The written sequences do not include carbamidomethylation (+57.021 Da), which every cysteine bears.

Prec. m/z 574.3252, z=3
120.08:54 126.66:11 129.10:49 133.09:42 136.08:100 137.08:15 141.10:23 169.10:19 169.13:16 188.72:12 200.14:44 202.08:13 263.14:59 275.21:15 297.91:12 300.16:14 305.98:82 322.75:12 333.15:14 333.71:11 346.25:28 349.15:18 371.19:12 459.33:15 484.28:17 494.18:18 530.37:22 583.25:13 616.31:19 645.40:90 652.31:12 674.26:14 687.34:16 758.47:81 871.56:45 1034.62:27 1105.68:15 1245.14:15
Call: APVSNFAYLIDAIAKK (very high)
Formula: C81H129N19O22 | Share of listed intensity explained: 66% | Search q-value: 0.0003 | Organism: Clostridioides difficile | Precursor neutral mass: 1719.954 Da | Residues whose order the peaks leave open: A1-P2, V3-F6
Peak labels:
120.08 54 F immonium
126.66 11 unassigned
129.10 49 y1-H2O+
133.09 42 unassigned
136.08 100 Y immonium
137.08 15 Y immonium 13C
141.10 23 a2+
169.10 19 b2+
169.13 16 unassigned
188.72 12 unassigned
200.14 44 int AK
202.08 13 int SN
263.14 59 unassigned
275.21 15 y2+
297.91 12 unassigned
300.16 14 int IDA
305.98 82 unassigned
322.75 12 unassigned
333.15 14 unassigned
333.71 11 unassigned
346.25 28 y3+
349.15 18 int SNF
371.19 12 unassigned
459.33 15 y4+
484.28 17 unassigned
494.18 18 unassigned
530.37 22 y5+
583.25 13 unassigned
616.31 19 b6+
645.40 90 y6+
652.31 12 unassigned
674.26 14 unassigned
687.34 16 b7+
758.47 81 y7+
871.56 45 y8+
1034.62 27 y9+
1105.68 15 y10+
1245.14 15 unassigned

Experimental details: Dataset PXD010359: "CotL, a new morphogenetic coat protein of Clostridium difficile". Sample organism: Clostridioides difficile 630. Sample conditions: strain: 630; material: spores; extract: total spore proteins, urea 8 M. Enzyme: trypsin. For these measurements the instrument was Q Exactive HF and fragmentation was done by HCD.